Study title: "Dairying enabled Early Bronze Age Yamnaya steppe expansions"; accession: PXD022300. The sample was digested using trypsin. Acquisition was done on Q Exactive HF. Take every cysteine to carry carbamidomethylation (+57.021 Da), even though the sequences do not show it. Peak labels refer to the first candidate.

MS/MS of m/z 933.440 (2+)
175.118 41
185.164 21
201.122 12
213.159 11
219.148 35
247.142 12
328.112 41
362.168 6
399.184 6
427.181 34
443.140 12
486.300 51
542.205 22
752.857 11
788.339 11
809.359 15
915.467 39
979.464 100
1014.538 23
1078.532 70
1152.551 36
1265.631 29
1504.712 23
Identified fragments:
175.118 → y1
809.359 → y6
979.464 → y8
1078.532 → y9
1504.712 → y13
752.857 → y13++
247.142 → b2
362.168 → b3
788.339 → b7
915.467 → y8-CH4SO
1014.538 → y9-CH4SO
219.148 → a2
185.164 → int. LV-CO
213.159 → int. LV
328.112 → int. DPD
427.181 → int. VDPD
443.140 → int. DPDD
Leading candidate: FVDPDDVVGLDCM[Oxidation]LVR [0.90]
Modifications: oxidation on M13 | Formula: C80H128N20O27S2 | Calculated mass: 1864.8699 Da | Intensity explained: 76% | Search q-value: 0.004 | Residues whose order the peaks leave open: F1-V2, P4-V7, G9-L10, D11-V15